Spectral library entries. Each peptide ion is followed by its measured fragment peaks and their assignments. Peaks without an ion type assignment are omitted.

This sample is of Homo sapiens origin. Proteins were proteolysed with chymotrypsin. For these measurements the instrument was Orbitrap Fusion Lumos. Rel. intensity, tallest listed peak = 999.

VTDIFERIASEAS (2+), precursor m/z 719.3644
MZ=106.050 int=217 annotation=y1
MZ=120.081 int=89 annotation=imm F
MZ=159.076 int=149 annotation=y2-H2O
MZ=173.128 int=530 annotation=a2
MZ=177.086 int=298 annotation=y2
MZ=189.086 int=126 annotation=TD-CO internal
MZ=201.123 int=599 annotation=b2
MZ=217.081 int=322 annotation=TD internal
MZ=288.119 int=314 annotation=y3-H2O
MZ=298.138 int=513 annotation=b3-H2O
MZ=316.149 int=711 annotation=b3
MZ=861.442 int=309 annotation=b7
MZ=862.431 int=366 annotation=y8
MZ=974.533 int=154 annotation=b8
MZ=1009.493 int=999 annotation=y9
MZ=1017.563 int=222 annotation=a9
MZ=1045.554 int=550 annotation=b9
MZ=1122.580 int=386 annotation=y10
MZ=1132.584 int=334 annotation=b10
MZ=1237.598 int=756 annotation=y11
MZ=1261.637 int=439 annotation=b11
MZ=1338.654 int=124 annotation=y12
Estimated probability: 99%

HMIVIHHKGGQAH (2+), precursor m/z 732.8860
MZ=110.071 int=486 annotation=imm H
MZ=156.076 int=641 annotation=y1
MZ=227.113 int=181 annotation=y2
MZ=241.111 int=207 annotation=a2
MZ=245.131 int=41 annotation=MI internal
MZ=269.105 int=999 annotation=b2
MZ=275.124 int=41 annotation=HH internal
MZ=344.199 int=53 annotation=MIV internal
MZ=364.178 int=371 annotation=b3-H2O
MZ=382.189 int=490 annotation=b3
MZ=403.217 int=40 annotation=HHK internal
MZ=412.192 int=66 annotation=y4
MZ=469.213 int=284 annotation=y5
MZ=481.257 int=476 annotation=b4
MZ=594.341 int=298 annotation=b5
MZ=597.305 int=336 annotation=y6
MZ=598.839 int=128 annotation=y11²⁺
MZ=619.831 int=85 annotation=b11²⁺
MZ=655.348 int=335 annotation=b12²⁺
MZ=664.352 int=374 annotation=y12²⁺
MZ=723.877 int=239 annotation=precursor-H2O²⁺
MZ=724.377 int=279 annotation=precursor-NH3²⁺
MZ=840.465 int=63 annotation=a7
MZ=868.460 int=159 annotation=b7
MZ=871.425 int=717 annotation=y8
MZ=984.511 int=355 annotation=y9
MZ=996.549 int=111 annotation=b8
MZ=1083.577 int=520 annotation=y10
MZ=1110.591 int=55 annotation=b10
MZ=1196.660 int=687 annotation=y11
MZ=1210.666 int=36 annotation=a11
MZ=1238.655 int=91 annotation=b11
MZ=1281.691 int=67 annotation=a12
MZ=1309.693 int=288 annotation=b12
MZ=1327.690 int=160 annotation=y12
Estimated probability: 99%